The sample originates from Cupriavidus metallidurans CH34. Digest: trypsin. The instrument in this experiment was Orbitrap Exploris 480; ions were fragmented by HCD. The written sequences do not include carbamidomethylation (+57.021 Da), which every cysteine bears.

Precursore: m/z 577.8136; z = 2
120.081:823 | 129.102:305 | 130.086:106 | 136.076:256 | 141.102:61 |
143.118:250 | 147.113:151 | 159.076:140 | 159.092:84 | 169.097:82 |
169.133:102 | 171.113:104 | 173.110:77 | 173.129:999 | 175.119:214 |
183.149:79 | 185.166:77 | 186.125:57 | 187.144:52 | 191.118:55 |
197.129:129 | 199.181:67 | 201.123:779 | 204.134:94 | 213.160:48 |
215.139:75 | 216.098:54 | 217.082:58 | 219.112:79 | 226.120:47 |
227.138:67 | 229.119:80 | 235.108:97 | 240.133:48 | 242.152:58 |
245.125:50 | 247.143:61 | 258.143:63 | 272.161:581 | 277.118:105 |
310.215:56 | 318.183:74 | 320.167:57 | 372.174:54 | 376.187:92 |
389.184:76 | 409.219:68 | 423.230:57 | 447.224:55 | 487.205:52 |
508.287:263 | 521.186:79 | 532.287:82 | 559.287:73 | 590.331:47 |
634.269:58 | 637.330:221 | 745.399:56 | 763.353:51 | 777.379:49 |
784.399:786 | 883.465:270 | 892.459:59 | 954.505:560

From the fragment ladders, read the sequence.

Precursor m/z = 577.8136, charge = 2+, neutral mass = 1153.613 Da.

Beginning at water plus a proton (19.018), read the y ions from the C-terminus:
y1 175.119: +156.101 = R
y3 409.219: +234.100 = a gap (could be A + Y, or F + S, or H + P, in either order)
y4 508.287: +99.068 = V
y5 637.330: +129.043 = E
y6 784.399: +147.069 = F
y7 883.465: +99.066 = V
y8 954.505: +71.040 = A
Gap between the last y ion and the whole peptide (MH+): 200.11 = a gap (could be L/I + S, or T + V, in either order)

Starting from a proton (1.007), the b series reads from the N-terminus:
b2 201.123: +200.116 = a gap (could be L/I + S, or T + V, in either order)
b3 272.161: +71.038 = A

What the steps support is [200.116]AVFEV[234.100]R; they leave the rest open.

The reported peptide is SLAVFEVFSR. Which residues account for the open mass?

Gap 200.116 -> SL (200.116)
Gap 234.100 -> FS (234.100)
Its calculated mass is 1153.613 Da, and the precursor gives 1153.613.

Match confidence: 99%
Peaks accounted for: 175.119 = y1 +R | 409.219 = y3 +FS | 508.287 = y4 +V | 637.330 = y5 +E | 784.399 = y6 +F | 883.465 = y7 +V | 954.505 = y8 +A | 201.123 = b2 +SL | 272.161 = b3 +A | 245.125 = y2-NH3 | 173.129 = a2 | 143.118 = internal-AV-CO | 171.113 = internal-AV | 229.119 = internal-EV | 235.108 = internal-FS | 247.143 = internal-VF | 277.118 = internal-FE | 318.183 = internal-AVF | 376.187 = internal-VFE | 447.224 = internal-AVFE | 120.081 = immonium F